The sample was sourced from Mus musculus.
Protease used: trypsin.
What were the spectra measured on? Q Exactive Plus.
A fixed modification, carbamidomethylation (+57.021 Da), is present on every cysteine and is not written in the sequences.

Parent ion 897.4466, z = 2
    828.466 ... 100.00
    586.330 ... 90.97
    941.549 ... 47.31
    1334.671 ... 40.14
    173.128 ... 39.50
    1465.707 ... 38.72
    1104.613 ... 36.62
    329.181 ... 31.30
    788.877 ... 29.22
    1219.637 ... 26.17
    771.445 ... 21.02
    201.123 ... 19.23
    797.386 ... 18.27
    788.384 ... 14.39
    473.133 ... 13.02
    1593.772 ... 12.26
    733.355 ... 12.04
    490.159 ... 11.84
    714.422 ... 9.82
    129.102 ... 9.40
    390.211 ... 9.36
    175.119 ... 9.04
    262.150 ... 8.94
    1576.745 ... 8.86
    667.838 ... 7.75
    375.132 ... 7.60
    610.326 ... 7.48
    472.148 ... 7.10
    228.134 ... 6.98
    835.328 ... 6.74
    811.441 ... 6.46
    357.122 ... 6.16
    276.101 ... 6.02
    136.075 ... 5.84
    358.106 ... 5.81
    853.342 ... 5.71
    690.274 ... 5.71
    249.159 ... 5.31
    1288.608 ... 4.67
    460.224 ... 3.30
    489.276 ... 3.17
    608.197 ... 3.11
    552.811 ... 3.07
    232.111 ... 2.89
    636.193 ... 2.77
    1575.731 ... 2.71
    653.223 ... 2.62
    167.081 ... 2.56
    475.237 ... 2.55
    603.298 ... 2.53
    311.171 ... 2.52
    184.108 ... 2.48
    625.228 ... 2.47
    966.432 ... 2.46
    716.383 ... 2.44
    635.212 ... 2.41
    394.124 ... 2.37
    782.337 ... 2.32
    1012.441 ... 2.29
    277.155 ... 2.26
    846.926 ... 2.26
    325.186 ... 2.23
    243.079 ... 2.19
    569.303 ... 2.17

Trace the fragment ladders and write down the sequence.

The uncharged mass of the precursor at m/z 897.4466 (2+) is 1792.879 Da.

The y ladder begins at 19.018 (water plus a proton) and is read from the C-terminus:
y1 175.119: +156.101 = R
y2 262.150: +87.031 = S
y3 390.211: +128.061 = Q
y4 489.276: +99.065 = V
y5 586.330: +97.054 = P
y6 714.422: +128.092 = K
y7 771.445: +57.023 = G
y8 828.466: +57.021 = G
y9 941.549: +113.083 = L/I
y10 1104.613: +163.064 = Y
y11 1219.637: +115.024 = D
y12 1334.671: +115.034 = D
y13 1465.707: +131.036 = M
y14 1593.772: +128.065 = Q
From: last y ion; to: whole peptide (MH+); difference: 200.11 = a gap that fits L/I + S, or T + V (order open)

b series, read from the N-terminus, beginning at a proton (1.007):
b2 201.123: +200.116 = a gap that fits L/I + S, or T + V (order open)
b3 329.181: +128.058 = Q
b4 460.224: +131.043 = M
b6 690.274: +230.050 = a mass that would fit D + D
b7 853.342: +163.068 = Y

The steps fix [200.116 Da]QMDDYLGGKPVQSR, where a mass stands for residues that they leave open. Leu and Ile weigh the same, so both are written L.

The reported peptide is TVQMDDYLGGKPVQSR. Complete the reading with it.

TV weighs 200.116, for the gap of 200.116.
Total: 1792.878 Da calculated, 1792.879 Da from the precursor.

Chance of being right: 99%
Fragment ions: 828.466 [y8]; 586.330 [y5]; 941.549 [y9]; 1334.671 [y12]; 173.128 [a2]; 1465.707 [y13]; 1104.613 [y10]; 329.181 [b3]; 788.877 [y14-17^2]; 1219.637 [y11]; 771.445 [y7]; 201.123 [b2]; 797.386 [y14^2]; 788.384 [y14-18^2]; 1593.772 [y14]; 733.355 [y13^2]; 490.159 [internal QMDD]; 714.422 [y6]; 390.211 [y3]; 175.119 [y1]; 262.150 [y2]; 1576.745 [y14-17]; 667.838 [y12^2]; 375.132 [internal QMD]; 610.326 [y11^2]; 228.134 [internal VQ]; 835.328 [b7-18]; 811.441 [y8-17]; 136.075 [imm Y]; 853.342 [b7]; 690.274 [b6]; 249.159 [internal YL-28]; 460.224 [b4]; 489.276 [y4]; 552.811 [y10^2]; 311.171 [b3-18]; 394.124 [internal DDY]; 277.155 [internal YL]; 846.926 [y15^2]; 325.186 [internal PVQ]; 569.303 [y5-17]